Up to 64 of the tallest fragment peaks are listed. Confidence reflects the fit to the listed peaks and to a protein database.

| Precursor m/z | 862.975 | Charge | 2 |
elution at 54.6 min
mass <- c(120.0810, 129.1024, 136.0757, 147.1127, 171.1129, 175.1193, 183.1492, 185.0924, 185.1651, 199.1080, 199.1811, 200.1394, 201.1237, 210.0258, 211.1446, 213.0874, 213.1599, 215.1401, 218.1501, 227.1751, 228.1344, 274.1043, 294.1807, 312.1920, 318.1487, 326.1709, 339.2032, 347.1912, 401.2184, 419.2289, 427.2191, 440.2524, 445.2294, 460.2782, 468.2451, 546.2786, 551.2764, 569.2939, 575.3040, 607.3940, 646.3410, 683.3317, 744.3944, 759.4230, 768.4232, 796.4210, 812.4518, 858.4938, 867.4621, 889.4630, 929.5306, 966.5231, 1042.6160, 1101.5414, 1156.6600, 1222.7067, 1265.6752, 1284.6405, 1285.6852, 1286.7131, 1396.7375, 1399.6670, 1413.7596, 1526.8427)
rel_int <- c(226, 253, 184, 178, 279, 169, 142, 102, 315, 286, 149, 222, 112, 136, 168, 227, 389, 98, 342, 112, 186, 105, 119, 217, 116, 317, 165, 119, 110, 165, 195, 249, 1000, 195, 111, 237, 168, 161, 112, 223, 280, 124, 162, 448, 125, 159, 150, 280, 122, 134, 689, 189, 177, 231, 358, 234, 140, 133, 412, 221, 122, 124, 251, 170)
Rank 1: TPLQENIAVIADIEAK (prob. 0.99)
Mods: none
Formula: C76H129N19O26
Monoisotopic mass: 1723.9356 Da
Explained intensity: 59%
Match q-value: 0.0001
Organism: Synechocystis sp.
Measured neutral mass: 1723.935 Da
Residues the ladder does not order: none
Peak annotations:
129.1024	y1-H2O
147.1127	y1
171.1129	a2
183.1492	internal PL-CO
185.1651	internal VI-CO
199.1080	b2
200.1394	y2-H2O
201.1237	y2-NH3
211.1446	internal PL
213.1599	internal VI
218.1501	y2
228.1344	internal NI
294.1807	b3-H2O
312.1920	b3
339.2032	internal PLQ
347.1912	y3
440.2524	b4
460.2782	y4
468.2451	internal PLQE
569.2939	b5
575.3040	y5
646.3410	y6
683.3317	b6
759.4230	y7
768.4232	a7
796.4210	b7
812.4518	y15++
858.4938	y8
867.4621	b8
929.5306	y9
966.5231	b9
1042.6160	y10
1156.6600	y11
1265.6752	b12
1396.7375	y13-NH3
1413.7596	y13
1526.8427	y14

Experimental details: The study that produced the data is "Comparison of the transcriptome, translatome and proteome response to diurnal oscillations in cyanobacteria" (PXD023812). Species of origin: Synechocystis sp. PCC 6803 substr. GT-I. The study asks why oscillating transcription under day-night cycles does not translate into oscillating protein levels in cyanobacteria. Synechocystis sp. PCC 6803 was grown in a turbidostat photobioreactor under an artificial sinusoidal day-night light regime and sampled at five diurnal time points in duplicate. The runs are the shotgun proteomics layer of a transcriptome, translatome and proteome comparison. Recorded for this sample: strain: PCC 6803 substrain GT-I; material: cells; medium: BG-11; setting: turbidostat photobioreactor, artificial day-night light regime, 7% CO2. Digested with trypsin. Acquisition: HCD on Q Exactive HF.